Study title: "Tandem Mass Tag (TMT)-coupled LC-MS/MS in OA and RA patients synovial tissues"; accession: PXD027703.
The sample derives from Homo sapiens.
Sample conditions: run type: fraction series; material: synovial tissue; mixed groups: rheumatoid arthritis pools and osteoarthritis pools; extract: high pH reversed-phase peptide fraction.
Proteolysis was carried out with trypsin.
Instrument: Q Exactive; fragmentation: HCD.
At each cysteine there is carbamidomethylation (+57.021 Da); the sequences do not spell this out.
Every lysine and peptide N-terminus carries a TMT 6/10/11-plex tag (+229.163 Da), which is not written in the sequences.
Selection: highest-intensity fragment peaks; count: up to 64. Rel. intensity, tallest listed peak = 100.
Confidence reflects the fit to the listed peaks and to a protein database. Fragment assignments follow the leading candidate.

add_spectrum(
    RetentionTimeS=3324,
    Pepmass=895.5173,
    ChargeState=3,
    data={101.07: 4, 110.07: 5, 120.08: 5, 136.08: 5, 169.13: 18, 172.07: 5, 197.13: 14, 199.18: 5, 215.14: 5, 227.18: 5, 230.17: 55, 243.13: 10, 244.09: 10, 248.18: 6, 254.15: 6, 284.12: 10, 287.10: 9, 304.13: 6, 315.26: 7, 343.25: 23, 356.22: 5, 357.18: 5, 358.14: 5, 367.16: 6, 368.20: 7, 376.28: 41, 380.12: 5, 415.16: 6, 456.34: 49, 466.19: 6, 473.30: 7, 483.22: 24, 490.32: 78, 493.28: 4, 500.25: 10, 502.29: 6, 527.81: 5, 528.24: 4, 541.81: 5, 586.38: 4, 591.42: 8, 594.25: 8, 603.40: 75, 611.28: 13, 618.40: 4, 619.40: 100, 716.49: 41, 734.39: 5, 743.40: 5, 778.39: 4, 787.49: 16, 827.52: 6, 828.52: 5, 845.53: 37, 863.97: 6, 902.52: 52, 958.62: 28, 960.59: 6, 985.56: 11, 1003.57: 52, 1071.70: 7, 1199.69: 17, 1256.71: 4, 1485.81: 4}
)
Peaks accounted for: 376.28 (y1), 490.32 (y2), 603.40 (y3), 716.49 (y4), 845.53 (y5), 958.62 (y6), 1071.70 (y7), 343.25 (b1), 456.34 (b2), 619.40 (b3), 787.49 (b5), 902.52 (b6), 1003.57 (b7), 1199.69 (b9), 1256.71 (b10), 473.30 (y2-NH3), 586.38 (y3-NH3), 827.52 (y5-H2O), 985.56 (b7-H2O), 315.26 (a1), 169.13 (internal-PV-CO), 172.07 (internal-GN), 197.13 (internal-PV), 199.18 (internal-LL-CO), 215.14 (internal-LE-CO), 227.18 (internal-LL), 243.13 (internal-LE), 244.09 (internal-DQ), 254.15 (internal-PVG), 284.12 (internal-PAD), 287.10 (internal-GND), 356.22 (internal-LLE), 357.18 (internal-DQL), 358.14 (internal-NDQ), 368.20 (internal-PVGN), 415.16 (internal-GNDQ), 483.22 (internal-PVGND), 611.28 (internal-PVGNDQ), 101.07 (immonium Q), 136.08 (immonium Y), 230.17 (intact tag)
First choice: LLYPADTPVGNDQLLEILNK - 99%
Mods: only the fixed ones
Molecular formula: C117[13C]8H204N26[15N]2O36
Error: +3.7 ppm
Explained intensity: 87%
Source protein: Periostin (POSTN, Q15063)
Position in protein: 627-646
Neutral mass: 2683.530 Da
Stretches of unproven order: P4-A5, P8-V9, N11-Q13